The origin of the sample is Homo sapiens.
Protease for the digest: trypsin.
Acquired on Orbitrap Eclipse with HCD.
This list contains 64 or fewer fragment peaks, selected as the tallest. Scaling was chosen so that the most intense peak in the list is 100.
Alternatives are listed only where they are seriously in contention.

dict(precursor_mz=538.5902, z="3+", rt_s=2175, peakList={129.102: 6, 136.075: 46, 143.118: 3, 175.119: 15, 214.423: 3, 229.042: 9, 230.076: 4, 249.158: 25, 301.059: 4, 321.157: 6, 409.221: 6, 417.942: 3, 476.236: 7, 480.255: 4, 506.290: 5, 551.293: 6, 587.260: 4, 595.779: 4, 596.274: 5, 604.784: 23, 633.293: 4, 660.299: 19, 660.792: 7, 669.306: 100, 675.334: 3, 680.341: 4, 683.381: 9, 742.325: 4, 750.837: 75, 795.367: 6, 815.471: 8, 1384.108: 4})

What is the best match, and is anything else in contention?
LYEQERDEAAAYR (0.99)

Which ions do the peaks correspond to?
y11^2 at 669.306; y12^2 at 750.837; imm. Y at 136.075; a2 at 249.158; y10^2 at 604.784; y11-18^2 at 660.299; y1 at 175.119; y11-17^2 at 660.792; y8^2 at 476.236; y3 at 409.221; y7 at 795.367; y2-17 at 321.157; y5 at 551.293; y10-17^2 at 596.274; y4 at 480.255; y6 at 680.341; y12-17^2 at 742.325; y10-18^2 at 595.779

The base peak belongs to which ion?
What appears at m/z 669.306 is y11^2, namely the last 11 residues (EQERDEAAAYR), charge 2+.